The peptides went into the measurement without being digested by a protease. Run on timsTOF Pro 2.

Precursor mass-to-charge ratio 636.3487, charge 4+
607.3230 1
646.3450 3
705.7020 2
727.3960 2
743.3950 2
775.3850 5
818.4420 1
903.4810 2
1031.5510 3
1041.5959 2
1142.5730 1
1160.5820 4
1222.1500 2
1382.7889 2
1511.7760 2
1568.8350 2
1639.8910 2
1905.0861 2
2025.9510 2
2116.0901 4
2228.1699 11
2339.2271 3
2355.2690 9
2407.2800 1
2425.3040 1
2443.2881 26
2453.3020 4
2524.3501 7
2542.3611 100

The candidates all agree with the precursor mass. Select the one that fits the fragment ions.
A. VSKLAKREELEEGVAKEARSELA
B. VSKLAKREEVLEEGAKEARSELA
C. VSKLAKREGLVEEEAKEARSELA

It is B, VSKLAKREEVLEEGAKEARSELA.

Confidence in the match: 0.99
Annotation: 646.35: y6, 705.70: y19^3, 743.40: y20^3, 775.39: y7, 818.44: b22^3, 903.48: y8, 1041.60: b9, 1142.57: y11-18, 1160.58: y11, 1222.15: y22^2, 1382.79: b12, 1568.84: b14, 1639.89: b15, 2228.17: y20, 2339.23: y21-17, 2425.30: y22-18, 2443.29: y22, 2453.30: b22, 2542.36: precursor